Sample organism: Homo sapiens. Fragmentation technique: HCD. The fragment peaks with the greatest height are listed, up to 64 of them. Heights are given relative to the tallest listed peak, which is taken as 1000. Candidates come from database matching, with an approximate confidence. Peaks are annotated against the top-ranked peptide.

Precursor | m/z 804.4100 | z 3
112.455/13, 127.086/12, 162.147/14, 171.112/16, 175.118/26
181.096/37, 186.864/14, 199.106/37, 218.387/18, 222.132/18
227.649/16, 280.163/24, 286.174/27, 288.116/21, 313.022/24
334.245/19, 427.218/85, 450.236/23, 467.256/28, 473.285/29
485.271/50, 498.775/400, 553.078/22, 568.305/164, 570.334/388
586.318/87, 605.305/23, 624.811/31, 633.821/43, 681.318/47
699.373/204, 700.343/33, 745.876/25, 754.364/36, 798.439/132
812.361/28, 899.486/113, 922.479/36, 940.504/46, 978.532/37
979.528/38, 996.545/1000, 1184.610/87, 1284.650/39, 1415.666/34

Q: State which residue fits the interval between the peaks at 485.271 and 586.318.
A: With a residue mass of 101.048, threonine (T) matches the gap of 101.047.

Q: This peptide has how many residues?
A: The peptide is 24 residues long.

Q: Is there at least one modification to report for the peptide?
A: No, none.

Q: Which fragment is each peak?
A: 175.118 [y1+ +R]; 473.285 [y4+ +GLQ]; 570.334 [y5+ +P]; 699.373 [y6+ +E]; 798.439 [y7+ +V]; 899.486 [y8+ +T]; 996.545 [y9+ +P]; 498.775 [y9++]; 1184.610 [y11+ +GM]; 286.174 [b3+ +LAT]; 485.271 [b5+ +QA]; 586.318 [b6+ +T]; 940.504 [b10+]; 1284.650 [b14+]; 1415.666 [b15+ +M]; 978.532 [y9-H2O+]; 467.256 [b5-H2O+]; 568.305 [b6-H2O+]; 979.528 [b11-H2O+]; 171.112 [internal GL]; 181.096 [internal TP-H2O]; 199.106 [internal TP]; 288.116 [internal GTE]; 427.218 [internal PTVE]

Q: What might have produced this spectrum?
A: LATQATPSGLGTEGMPTVEPGLQR
Confidence in the match: firm
Also possible: none close